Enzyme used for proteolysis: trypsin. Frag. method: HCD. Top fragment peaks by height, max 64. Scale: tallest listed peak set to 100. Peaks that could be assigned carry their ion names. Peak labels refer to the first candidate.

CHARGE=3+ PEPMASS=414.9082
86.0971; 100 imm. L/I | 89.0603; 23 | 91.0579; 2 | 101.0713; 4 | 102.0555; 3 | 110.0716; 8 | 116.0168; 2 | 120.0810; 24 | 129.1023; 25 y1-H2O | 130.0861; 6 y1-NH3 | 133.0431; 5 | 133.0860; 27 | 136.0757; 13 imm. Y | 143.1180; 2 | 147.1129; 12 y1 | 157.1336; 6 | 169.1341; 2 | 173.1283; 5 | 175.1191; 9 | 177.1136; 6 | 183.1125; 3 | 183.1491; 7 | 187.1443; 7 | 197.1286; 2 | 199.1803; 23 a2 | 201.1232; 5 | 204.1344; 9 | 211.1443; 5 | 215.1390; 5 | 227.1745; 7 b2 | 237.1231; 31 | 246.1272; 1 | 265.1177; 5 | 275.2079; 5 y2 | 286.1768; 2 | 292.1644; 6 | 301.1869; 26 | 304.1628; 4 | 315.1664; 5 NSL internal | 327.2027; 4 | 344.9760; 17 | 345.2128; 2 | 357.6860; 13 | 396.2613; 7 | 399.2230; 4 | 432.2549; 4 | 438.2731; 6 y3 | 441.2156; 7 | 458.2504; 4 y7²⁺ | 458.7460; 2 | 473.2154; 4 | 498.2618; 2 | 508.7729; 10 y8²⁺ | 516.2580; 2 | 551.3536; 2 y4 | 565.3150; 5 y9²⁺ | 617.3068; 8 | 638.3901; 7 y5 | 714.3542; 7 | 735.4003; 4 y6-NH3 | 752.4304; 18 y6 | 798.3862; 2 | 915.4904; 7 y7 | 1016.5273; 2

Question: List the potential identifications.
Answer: LLTYNSLYKK [99%]

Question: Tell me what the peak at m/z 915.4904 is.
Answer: Assignment for m/z 915.4904: y7, i.e. the last 7 residues (YNSLYKK), charge 1+.

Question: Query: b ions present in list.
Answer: b2.

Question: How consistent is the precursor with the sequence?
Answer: Theory gives m/z 414.9079; the error is then +0.6 ppm.

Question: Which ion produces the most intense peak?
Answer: Ion imm. L/I is the peak at m/z 86.0971: the immonium ion of leucine or isoleucine.